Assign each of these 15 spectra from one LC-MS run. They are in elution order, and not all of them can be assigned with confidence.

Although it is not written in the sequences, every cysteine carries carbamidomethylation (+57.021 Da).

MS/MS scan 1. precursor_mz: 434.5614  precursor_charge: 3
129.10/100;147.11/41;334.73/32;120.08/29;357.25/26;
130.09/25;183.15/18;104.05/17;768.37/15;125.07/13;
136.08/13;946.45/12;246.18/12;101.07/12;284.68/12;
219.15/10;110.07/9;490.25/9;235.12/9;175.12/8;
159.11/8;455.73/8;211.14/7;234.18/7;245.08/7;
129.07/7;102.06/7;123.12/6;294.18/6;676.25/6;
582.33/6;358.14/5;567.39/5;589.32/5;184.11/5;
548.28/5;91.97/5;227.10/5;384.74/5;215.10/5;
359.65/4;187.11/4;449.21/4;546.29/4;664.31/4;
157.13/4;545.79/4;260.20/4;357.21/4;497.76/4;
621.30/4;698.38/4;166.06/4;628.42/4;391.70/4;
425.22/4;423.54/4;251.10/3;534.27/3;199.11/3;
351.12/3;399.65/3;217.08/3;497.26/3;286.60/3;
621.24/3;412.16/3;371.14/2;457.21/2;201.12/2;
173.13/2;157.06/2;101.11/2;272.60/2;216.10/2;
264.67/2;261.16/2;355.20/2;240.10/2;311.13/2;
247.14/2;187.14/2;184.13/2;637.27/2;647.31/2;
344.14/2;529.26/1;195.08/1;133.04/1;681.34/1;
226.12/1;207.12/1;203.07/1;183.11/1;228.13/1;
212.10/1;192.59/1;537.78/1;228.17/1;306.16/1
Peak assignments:
  101.07 a2
  101.11 imm(K)
  102.06 imm(E)
  104.05 imm(M)
  129.07 b2
  129.10 y1-H2O
  130.09 y1-NH3
  147.11 y1
  228.13 b3
  228.17 y2-H2O
  246.18 y2
  344.14 internal-VDE
  355.20 internal-KPE
  357.21 y3-H2O
  358.14 internal-PEM
  457.21 internal-PEMV
  490.25 y4
  529.26 y9-NH3 2+
  537.78 y9 2+
  582.33 b6
  589.32 y5
  946.45 y8
Rank 1: AGVKPEMVDEVK
How sure: 90%
Other possibilities: -
Calculated monoisotopic mass: 1300.6697 Da; From protein: Acetyl-CoA acetyltransferase (thlA, A0A0M6X0J3); Residues whose order the peaks leave open: A1-G2, P5-E6, D9-E10

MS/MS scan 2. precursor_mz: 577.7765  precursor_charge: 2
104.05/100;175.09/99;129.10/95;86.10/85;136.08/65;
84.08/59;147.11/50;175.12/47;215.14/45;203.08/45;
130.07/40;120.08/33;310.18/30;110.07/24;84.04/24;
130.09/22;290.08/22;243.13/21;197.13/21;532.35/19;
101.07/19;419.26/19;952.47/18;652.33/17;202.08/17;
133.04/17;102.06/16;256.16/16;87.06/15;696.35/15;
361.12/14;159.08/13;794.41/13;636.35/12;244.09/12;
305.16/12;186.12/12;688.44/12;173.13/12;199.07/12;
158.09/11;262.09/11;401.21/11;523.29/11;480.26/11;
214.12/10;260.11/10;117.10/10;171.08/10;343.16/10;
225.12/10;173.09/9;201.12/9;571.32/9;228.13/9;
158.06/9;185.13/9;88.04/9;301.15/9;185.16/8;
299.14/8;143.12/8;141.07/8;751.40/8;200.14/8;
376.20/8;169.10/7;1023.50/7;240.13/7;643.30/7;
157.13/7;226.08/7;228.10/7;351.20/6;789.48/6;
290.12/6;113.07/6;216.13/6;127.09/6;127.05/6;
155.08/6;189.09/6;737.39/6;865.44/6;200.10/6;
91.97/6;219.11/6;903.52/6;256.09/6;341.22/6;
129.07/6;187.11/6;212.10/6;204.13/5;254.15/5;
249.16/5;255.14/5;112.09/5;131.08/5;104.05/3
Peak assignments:
  84.04 imm(E-H2O)
  84.08 imm(K-NH3)
  87.06 imm(N)
  102.06 imm(E)
  104.05 imm(M)
  129.10 y1-H2O
  130.09 y1-NH3
  136.08 imm(Y)
  147.11 y1
  175.09 a2
  203.08 b2
  290.12 b3
  301.15 internal-SNV
  310.18 y2
  343.16 internal-NVE
  376.20 y6 2+
  523.29 y4
  652.33 y5
  751.40 y6
  865.44 y7
  952.47 y8
  1023.50 y9
Rank 1: MASNVENVYK
How sure: 85%
Other possibilities: -
Calculated monoisotopic mass: 1153.5438 Da; Residues whose order the peaks leave open: N7-V8
Probably co-isolated: ELVCEAQNTGVIGSKK (3+), giving b2 243.13, y4 419.26, y5 532.35, y7 688.44, y8 789.48, y9 903.52

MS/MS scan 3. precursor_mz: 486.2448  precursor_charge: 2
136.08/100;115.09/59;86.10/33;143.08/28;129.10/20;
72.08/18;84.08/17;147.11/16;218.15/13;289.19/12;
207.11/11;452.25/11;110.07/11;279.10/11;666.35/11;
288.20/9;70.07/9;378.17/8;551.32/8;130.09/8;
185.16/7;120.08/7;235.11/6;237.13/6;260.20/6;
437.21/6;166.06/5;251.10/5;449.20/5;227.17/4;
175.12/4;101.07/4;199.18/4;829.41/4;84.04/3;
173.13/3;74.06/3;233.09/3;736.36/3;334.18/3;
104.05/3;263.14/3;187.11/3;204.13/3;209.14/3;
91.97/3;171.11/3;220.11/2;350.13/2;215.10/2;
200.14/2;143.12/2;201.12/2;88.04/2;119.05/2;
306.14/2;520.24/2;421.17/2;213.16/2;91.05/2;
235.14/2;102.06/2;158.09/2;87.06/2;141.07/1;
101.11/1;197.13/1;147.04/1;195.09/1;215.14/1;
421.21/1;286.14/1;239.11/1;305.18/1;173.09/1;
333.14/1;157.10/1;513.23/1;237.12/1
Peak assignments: nothing assigned
Rank 1: unknown

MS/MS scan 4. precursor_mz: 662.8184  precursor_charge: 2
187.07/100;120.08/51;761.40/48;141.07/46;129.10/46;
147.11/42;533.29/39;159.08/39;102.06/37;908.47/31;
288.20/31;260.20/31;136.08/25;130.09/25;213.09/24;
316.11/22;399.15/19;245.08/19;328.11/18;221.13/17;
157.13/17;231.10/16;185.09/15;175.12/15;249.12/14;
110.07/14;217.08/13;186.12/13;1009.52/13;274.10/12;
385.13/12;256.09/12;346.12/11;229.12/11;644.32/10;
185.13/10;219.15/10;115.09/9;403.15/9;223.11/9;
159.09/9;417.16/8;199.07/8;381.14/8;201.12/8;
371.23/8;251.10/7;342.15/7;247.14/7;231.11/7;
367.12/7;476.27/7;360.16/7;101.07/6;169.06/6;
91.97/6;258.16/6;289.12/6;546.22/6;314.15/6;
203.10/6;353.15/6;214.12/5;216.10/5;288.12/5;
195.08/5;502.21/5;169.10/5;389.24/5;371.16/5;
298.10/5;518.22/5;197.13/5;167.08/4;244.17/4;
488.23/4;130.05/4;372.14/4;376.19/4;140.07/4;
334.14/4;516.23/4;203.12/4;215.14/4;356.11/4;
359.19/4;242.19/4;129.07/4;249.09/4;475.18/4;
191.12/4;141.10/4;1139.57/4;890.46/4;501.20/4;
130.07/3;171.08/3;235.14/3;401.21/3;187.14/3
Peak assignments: nothing assigned
Rank 1: unassigned

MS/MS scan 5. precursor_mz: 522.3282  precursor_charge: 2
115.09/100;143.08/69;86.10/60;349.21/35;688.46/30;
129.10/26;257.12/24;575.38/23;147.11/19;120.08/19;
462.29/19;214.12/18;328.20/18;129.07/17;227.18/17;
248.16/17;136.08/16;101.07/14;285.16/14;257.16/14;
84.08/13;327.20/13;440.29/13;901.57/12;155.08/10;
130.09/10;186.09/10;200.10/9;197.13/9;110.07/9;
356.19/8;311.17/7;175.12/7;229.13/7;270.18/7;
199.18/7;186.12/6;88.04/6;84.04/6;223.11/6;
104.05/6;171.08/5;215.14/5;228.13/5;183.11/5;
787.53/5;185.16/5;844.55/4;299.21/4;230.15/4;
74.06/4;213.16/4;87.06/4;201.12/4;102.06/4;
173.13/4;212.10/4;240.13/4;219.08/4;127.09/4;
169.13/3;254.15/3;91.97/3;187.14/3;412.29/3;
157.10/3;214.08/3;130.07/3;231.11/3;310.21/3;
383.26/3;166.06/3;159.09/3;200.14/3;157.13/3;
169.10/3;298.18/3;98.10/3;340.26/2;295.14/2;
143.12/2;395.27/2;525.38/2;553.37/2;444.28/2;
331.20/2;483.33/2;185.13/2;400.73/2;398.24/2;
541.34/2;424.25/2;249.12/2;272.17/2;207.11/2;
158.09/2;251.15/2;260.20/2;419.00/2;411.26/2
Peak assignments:
  74.06 imm(T)
  84.08 imm(K-NH3)
  86.10 imm(L/I)
  101.07 internal-AG-CO
  115.09 a2
  129.07 internal-AG
  129.10 y1-H2O
  130.09 y1-NH3
  143.08 b2
  147.11 y1
  157.10 internal-GV
  185.16 internal-VI-CO
  186.09 internal-AGG
  187.14 internal-IT-CO
  197.13 internal-IT-H2O
  199.18 internal-IL-CO
  200.10 b3
  213.16 internal-VI
  214.12 internal-GGV
  215.14 internal-IT
  227.18 internal-IL
  229.13 a4
  230.15 y2-H2O
  248.16 y2
  257.12 b4
  270.18 internal-GVI
  285.16 internal-AGGV
  327.20 internal-GGVI
  328.20 a5
  331.20 y3-H2O
  340.26 internal-ILI
  349.21 y3
  356.19 b5
  383.26 internal-GVIL
  444.28 y4-H2O
  462.29 y4
  575.38 y5
  688.46 y6
  787.53 y7
  844.55 y8
  901.57 y9
Rank 1: AAGGVILITTK
How sure: 99%
Other possibilities: -
Calculated monoisotopic mass: 1042.6386 Da; Residues whose order the peaks leave open: none

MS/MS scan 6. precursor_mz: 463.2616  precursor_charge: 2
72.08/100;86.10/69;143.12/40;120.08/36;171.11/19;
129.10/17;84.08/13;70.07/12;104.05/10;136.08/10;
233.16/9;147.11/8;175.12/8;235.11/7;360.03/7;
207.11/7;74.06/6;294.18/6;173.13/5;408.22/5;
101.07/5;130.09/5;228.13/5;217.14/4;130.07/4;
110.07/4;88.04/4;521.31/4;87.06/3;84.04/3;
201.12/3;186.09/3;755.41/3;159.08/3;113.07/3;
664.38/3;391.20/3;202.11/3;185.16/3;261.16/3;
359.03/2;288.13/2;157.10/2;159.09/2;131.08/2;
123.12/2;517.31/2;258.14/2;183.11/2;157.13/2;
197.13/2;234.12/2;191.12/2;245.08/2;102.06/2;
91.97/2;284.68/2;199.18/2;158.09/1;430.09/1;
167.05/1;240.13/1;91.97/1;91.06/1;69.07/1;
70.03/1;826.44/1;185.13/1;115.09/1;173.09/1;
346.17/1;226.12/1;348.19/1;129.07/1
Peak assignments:
  72.08 imm(V)
  84.08 imm(K-NH3)
  86.10 imm(L/I)
  87.06 imm(N)
  120.08 imm(F)
  129.10 y1-H2O
  130.09 y1-NH3
  131.08 internal-AS-CO
  143.12 a2
  147.11 y1
  159.08 internal-AS
  171.11 b2
  207.11 internal-SF-CO
  228.13 internal-LN
  235.11 internal-SF
  240.13 b3-H2O
  258.14 b3
  261.16 y4 2+
  294.18 y2
  348.19 internal-SFL
  391.20 y3-NH3
  408.22 y3
  521.31 y4
  755.41 y6
  826.44 y7
Rank 1: VASFLNFK
How sure: 90%
Other possibilities: -
Calculated monoisotopic mass: 924.5069 Da; Residues whose order the peaks leave open: none

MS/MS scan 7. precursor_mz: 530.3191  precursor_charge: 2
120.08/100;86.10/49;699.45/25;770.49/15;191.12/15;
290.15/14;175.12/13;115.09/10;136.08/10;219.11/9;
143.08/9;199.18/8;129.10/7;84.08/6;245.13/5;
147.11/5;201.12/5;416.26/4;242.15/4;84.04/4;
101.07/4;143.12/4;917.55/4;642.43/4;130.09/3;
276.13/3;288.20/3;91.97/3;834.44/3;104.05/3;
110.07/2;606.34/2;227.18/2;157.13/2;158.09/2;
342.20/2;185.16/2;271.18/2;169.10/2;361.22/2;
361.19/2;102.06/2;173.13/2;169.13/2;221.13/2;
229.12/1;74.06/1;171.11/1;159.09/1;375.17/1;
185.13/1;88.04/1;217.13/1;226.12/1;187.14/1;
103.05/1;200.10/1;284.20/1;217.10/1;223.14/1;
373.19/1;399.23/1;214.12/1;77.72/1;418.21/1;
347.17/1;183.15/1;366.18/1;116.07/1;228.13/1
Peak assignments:
  84.04 imm(Q-NH3)
  86.10 imm(L/I)
  101.07 imm(Q)
  115.09 a2
  120.08 imm(F)
  143.08 b2
  143.12 internal-GI-CO
  158.09 y1-NH3
  171.11 internal-GI
  175.12 y1
  191.12 internal-AF-CO
  199.18 internal-IL-CO
  219.11 internal-AF
  227.18 internal-IL
  242.15 internal-LQ
  271.18 y2-NH3
  276.13 internal-FAG
  284.20 internal-GIL
  288.20 y2
  290.15 b3
  347.17 internal-AFAG
  361.19 b4
  399.23 y3-NH3
  416.26 y3
  418.21 b5
  642.43 y5
  699.45 y6
  770.49 y7
  917.55 y8
Rank 1: AAFAGILQLR
How sure: 95%
Other possibilities: -
Calculated monoisotopic mass: 1058.6237 Da; Residues whose order the peaks leave open: none

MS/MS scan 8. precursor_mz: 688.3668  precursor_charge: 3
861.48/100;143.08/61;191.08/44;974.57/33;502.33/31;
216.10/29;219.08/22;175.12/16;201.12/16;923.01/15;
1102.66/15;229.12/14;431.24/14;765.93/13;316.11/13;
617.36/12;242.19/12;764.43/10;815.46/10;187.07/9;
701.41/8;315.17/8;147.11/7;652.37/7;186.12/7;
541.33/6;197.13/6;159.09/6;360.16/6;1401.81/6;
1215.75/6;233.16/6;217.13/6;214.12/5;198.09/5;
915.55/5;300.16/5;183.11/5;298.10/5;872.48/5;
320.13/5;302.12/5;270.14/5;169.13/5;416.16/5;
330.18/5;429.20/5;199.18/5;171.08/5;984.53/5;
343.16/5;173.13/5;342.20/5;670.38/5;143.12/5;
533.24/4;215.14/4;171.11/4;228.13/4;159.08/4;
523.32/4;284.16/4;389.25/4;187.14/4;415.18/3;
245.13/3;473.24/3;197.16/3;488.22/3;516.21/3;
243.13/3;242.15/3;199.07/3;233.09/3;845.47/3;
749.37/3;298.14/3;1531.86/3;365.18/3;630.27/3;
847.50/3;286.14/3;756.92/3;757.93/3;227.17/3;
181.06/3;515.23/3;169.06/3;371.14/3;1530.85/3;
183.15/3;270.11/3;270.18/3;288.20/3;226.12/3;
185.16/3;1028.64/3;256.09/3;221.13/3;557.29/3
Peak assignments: nothing assigned
Rank 1: unassigned

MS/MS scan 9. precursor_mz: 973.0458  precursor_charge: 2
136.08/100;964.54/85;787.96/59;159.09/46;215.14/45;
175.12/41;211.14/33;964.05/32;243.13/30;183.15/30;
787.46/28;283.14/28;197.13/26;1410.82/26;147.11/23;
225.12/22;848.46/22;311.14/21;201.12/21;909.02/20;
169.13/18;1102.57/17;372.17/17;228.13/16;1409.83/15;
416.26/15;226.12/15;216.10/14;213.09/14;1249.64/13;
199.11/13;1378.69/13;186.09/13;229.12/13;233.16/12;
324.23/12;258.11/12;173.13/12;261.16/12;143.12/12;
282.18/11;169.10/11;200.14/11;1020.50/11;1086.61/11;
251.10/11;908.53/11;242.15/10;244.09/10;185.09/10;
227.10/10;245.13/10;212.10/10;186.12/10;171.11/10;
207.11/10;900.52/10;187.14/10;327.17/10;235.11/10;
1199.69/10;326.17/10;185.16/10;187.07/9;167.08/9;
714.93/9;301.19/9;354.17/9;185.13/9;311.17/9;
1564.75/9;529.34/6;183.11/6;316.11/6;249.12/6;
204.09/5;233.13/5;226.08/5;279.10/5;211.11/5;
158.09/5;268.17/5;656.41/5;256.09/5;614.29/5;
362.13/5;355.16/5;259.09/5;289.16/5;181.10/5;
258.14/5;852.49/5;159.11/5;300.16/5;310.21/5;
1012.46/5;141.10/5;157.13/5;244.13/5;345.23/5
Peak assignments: nothing assigned
Rank 1: no confident match

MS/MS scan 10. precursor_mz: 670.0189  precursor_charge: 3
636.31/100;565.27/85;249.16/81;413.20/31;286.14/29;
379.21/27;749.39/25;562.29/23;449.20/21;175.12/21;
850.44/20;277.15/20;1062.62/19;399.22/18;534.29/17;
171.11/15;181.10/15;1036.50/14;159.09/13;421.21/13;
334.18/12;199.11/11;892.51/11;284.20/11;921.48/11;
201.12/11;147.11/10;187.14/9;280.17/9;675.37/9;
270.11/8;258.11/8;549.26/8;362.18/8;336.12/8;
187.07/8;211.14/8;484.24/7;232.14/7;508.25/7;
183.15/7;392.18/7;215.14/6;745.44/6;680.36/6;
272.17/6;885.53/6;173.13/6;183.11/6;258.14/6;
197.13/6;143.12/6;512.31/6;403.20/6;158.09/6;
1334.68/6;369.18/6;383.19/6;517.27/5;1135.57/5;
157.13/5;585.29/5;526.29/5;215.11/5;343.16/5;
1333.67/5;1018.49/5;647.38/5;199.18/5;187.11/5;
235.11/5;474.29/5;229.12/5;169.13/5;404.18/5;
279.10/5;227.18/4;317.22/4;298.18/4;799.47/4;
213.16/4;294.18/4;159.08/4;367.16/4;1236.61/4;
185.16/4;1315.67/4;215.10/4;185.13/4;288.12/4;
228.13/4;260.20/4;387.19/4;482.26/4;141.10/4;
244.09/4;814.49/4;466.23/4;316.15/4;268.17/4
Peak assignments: nothing assigned
Rank 1: not identified

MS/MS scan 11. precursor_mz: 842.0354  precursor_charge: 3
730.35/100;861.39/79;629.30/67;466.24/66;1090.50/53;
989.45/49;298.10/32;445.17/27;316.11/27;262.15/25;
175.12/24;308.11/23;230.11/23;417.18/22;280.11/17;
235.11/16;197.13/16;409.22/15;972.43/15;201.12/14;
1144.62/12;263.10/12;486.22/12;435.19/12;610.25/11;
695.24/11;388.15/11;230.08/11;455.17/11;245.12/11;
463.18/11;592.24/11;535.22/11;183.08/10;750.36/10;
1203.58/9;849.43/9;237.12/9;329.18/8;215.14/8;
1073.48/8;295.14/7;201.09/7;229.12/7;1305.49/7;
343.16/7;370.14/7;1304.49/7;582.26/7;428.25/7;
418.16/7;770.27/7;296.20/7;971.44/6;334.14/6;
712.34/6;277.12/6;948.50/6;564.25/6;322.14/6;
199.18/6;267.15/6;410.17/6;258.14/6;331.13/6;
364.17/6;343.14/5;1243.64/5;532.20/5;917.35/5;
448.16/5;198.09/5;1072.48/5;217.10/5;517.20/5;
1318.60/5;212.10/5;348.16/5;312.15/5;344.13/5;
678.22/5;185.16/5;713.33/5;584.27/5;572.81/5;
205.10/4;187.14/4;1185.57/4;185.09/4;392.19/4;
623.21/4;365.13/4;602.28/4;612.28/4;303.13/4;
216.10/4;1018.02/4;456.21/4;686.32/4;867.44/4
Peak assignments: nothing assigned
Rank 1: not identified

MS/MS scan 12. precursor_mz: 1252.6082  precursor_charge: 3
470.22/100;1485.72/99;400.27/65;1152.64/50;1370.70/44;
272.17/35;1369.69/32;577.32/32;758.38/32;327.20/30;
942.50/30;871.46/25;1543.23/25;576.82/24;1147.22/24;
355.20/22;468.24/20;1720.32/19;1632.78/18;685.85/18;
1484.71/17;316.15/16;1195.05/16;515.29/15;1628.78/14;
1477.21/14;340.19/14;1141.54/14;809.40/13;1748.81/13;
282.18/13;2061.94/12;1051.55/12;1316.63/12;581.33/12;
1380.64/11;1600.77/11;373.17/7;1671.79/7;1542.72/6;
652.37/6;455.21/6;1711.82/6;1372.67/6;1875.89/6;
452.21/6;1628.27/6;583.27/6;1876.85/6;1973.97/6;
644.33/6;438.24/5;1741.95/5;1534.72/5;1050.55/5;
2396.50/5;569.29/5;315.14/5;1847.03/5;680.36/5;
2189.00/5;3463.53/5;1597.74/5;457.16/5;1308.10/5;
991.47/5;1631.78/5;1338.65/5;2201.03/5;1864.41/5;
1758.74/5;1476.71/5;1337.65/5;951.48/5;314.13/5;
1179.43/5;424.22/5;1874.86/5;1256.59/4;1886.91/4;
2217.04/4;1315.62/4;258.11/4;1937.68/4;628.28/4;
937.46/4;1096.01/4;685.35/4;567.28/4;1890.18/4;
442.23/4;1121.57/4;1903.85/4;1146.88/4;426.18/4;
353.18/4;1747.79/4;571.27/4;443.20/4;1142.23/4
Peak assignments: nothing assigned
Rank 1: not identified

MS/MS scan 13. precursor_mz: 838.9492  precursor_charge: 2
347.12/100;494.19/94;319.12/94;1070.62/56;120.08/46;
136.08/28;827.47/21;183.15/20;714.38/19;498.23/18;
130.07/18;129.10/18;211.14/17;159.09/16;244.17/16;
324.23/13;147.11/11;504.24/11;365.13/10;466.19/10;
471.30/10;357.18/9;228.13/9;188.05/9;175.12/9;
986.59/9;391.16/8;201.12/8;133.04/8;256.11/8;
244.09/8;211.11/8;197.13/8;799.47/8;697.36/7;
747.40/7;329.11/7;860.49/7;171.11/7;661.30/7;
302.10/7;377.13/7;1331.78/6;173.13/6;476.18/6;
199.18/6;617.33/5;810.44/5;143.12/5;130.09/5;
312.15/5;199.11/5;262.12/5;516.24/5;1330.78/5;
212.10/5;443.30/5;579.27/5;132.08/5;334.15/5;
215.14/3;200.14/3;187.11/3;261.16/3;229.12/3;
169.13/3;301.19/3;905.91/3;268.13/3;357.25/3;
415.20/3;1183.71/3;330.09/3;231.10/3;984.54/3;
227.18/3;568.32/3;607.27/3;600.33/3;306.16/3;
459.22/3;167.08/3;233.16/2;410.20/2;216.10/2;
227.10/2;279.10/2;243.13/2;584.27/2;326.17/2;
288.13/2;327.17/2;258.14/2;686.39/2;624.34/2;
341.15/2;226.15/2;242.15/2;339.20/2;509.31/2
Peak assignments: nothing assigned
Rank 1: unknown

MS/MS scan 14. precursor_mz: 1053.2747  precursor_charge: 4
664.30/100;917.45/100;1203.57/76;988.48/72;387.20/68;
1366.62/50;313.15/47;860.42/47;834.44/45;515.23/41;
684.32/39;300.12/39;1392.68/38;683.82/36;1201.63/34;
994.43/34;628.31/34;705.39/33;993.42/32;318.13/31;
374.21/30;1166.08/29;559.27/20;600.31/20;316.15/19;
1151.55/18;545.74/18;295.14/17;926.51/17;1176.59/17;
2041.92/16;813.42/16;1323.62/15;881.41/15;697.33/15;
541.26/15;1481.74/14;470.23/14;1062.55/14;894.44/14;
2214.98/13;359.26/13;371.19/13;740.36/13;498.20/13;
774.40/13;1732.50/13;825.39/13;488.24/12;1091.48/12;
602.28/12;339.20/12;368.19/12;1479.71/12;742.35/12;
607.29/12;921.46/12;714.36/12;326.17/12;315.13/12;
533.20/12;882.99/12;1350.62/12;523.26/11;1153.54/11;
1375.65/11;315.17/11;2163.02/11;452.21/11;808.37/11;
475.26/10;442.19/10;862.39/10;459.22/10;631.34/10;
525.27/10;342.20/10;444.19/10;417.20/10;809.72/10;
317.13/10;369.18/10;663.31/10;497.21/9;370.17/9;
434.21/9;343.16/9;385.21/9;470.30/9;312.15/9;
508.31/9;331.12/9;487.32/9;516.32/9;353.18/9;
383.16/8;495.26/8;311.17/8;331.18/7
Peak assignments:
  315.17 b4
  359.26 y3
  470.30 y4-NH3
  487.32 y4
  663.31 b7
  705.39 y6
  834.44 y7
  860.42 y15 2+
  993.42 b10
  994.43 b10 isotope
  1062.55 y9
  1176.59 y10
  1203.57 b12
  1366.62 b13
  1479.71 b14
Rank 1: GIGSFNSSQDPLYIIDGVPTNMALNTLNTNDIESMQVLK
How sure: 90%
Other possibilities: -
Calculated monoisotopic mass: 4209.0610 Da; Residues whose order the peaks leave open: G1-S4, F5-S7, S8-D10, P11-L12, I15-L24, N25-T29, D31-I32, S34-M35, V37-K39

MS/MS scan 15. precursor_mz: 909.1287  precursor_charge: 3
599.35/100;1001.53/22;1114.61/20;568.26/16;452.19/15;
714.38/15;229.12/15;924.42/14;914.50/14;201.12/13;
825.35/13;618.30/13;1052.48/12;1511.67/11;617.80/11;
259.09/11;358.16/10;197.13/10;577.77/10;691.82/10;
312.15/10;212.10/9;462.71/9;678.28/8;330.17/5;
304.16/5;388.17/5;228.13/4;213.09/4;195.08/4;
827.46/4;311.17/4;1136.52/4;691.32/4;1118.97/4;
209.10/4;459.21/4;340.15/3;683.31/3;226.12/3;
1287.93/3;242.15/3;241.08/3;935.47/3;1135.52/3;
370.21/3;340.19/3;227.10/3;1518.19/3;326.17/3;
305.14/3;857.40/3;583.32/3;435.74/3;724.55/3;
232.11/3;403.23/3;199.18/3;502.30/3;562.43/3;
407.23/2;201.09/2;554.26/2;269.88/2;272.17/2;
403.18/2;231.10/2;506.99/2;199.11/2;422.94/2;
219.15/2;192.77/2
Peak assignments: nothing assigned
Rank 1: no confident match

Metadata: Proteins were cut into peptides with trypsin. These are HCD spectra acquired on Q Exactive.